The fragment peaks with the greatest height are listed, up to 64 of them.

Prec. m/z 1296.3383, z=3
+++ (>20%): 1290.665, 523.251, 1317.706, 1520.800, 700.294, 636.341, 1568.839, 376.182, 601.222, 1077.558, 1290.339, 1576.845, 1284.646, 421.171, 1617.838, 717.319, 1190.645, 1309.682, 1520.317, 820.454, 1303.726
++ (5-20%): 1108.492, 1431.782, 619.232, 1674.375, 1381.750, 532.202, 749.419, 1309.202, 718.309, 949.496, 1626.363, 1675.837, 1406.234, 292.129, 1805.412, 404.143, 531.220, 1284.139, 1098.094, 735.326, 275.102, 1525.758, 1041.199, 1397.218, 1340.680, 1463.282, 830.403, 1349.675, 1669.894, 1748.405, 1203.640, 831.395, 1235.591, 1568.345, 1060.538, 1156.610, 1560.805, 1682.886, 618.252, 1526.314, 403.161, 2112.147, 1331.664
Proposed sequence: QYEQSVINYKPNIDKLEQQHQLIQEALIFDNK (high, 99%)
PTMs: none; Theoretical neutral mass: 3885.9901 Da; Precursor mass error: +0.8 ppm; Intensity explained: 83%; Precursor neutral mass: 3885.993 Da; Stretches of unproven order: Q1-Y2, S5-V6, P11-D14, K15-Q19, D30-K32
Annotation: 1290.665 parent-NH3+++, 523.251 y4, 1317.706 y22++, 636.341 y5, 1568.839 y13, 376.182 y3, 1077.558 y9, 1290.339 parent-H2O+++, 1576.845 y26++, 1284.646 b21-NH3++ isotope, 421.171 b3, 1617.838 b27-NH3++, 717.319 b6-H2O, 1190.645 y10, 1520.317 y25++, 820.454 y7, 1303.726 y11, 1108.492 b9-NH3, 1431.782 y12, 619.232 b5-NH3, 1674.375 b28-NH3++, 1381.750 y23++, 532.202 b4-NH3, 749.419 y6, 1309.202 y22-NH3++, 718.309 b6-NH3, 949.496 y8, 1626.363 b27++, 292.129 b2, 1805.412 b30-NH3++, 404.143 b3-NH3, 531.220 b4-H2O, 1284.139 b21-NH3++, 1098.094 y18++, 735.326 b6, 275.102 b2-NH3, 1525.758 b25-NH3++, 1397.218 b23-NH3++, 1340.680 b22-NH3++, 1463.282 y24++, 830.403 b7-H2O, 1669.894 y28++, 1203.640 y20-NH3++, 831.395 b7-NH3, 1235.591 b10-H2O, 1568.345 y26-NH3++, 1060.538 y9-NH3, 1560.805 b26-H2O++, 1682.886 b28++, 618.252 b5-H2O, 403.161 b3-H2O

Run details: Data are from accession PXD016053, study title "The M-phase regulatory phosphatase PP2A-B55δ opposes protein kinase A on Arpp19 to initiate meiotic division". This one is from Xenopus laevis. Peptides were generated by digestion with trypsin. The experiment used Q Exactive Plus as its mass spectrometer.